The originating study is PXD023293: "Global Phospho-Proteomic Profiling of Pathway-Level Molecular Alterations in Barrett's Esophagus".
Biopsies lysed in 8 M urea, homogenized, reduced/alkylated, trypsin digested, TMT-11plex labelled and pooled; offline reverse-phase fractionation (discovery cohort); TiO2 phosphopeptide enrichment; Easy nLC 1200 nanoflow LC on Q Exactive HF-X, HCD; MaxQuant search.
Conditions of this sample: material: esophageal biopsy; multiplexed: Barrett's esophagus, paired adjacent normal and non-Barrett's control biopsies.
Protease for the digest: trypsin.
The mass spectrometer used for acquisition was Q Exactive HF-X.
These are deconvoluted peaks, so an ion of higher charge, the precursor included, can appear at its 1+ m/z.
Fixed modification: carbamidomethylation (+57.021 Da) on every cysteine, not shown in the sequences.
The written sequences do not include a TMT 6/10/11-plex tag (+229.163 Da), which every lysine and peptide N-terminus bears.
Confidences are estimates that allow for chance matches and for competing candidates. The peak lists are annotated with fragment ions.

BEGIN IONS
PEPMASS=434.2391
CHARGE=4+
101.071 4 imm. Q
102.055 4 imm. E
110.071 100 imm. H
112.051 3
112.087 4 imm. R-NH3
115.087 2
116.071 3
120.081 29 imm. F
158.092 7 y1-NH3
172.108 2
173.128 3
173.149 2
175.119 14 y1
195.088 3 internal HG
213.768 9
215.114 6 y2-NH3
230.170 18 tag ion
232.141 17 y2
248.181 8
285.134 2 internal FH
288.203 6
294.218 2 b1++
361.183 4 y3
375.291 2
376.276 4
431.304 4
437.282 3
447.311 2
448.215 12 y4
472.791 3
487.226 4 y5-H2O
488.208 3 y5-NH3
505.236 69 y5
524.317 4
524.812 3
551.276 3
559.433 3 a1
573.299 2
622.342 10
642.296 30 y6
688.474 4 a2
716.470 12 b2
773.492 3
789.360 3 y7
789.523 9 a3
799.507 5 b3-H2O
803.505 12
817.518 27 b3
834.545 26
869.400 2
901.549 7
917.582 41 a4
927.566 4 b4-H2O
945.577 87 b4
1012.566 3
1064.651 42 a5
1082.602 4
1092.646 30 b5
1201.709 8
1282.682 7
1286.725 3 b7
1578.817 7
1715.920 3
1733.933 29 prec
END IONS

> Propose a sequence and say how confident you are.
KETQFHGSEGR
Probability correct: 99%
Runners-up: nothing close

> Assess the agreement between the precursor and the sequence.
Calculated m/z: 434.2388; error: +0.6 ppm.

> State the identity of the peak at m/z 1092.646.
The signal at m/z 1092.646 is annotated b5: the first 5 residues (KETQF), charge 1+.

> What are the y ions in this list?
y1, y2, y3, y4, y5, y6 and y7.

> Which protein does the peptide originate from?
Elongator complex protein 1 (ELP1, O95163), residues 166 to 176.